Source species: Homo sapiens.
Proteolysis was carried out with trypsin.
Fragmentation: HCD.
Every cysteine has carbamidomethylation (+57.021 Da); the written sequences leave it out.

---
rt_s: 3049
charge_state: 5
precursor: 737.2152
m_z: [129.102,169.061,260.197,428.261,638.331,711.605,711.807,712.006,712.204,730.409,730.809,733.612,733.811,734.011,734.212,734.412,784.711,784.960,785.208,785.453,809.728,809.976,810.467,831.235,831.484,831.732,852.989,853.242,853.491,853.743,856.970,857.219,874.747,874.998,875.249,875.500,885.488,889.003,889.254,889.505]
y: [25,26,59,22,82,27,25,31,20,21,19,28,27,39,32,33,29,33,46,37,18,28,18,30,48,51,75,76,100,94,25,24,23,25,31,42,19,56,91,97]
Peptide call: [Acetyl]-SGSSSVAAMKKVVQQLRLEAGLNRVKVSQAAADLK (60%)
Fragment matches: {"y1-H2O": 129.102, "b2-H2O": 169.061, "y2": 260.197, "precursor-H2O^5": 733.612, "precursor-NH3^5": 733.811, "precursor-NH3^5 13C": 734.011, "precursor-NH3^5 13C2": 734.212, "precursor-NH3^5 13C3": 734.412, "y15++": 785.453, "y17++": 885.488}